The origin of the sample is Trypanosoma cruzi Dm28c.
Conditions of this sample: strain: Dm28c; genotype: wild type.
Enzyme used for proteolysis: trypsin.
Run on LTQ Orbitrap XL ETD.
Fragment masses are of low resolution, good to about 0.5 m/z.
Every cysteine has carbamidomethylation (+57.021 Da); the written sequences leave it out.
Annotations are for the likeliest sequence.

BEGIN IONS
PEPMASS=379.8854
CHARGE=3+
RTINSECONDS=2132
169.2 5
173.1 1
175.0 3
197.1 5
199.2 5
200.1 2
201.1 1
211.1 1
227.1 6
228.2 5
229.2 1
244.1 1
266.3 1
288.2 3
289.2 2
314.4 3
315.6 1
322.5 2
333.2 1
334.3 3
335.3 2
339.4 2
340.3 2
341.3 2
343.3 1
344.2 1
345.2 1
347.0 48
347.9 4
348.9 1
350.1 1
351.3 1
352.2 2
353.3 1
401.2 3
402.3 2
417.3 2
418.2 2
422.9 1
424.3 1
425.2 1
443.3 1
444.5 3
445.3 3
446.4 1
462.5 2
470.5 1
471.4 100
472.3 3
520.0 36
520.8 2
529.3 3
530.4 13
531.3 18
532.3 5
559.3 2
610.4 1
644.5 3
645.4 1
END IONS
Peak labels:
y8(2+) 471.4
y9(3+) 347.0
y9(2+) 520.0
a2 169.2
b2 197.1
Sequences that fit: {"VPPALHQFTK": "80%", "none of these": "20%"}
Observed mass: 1136.634 Da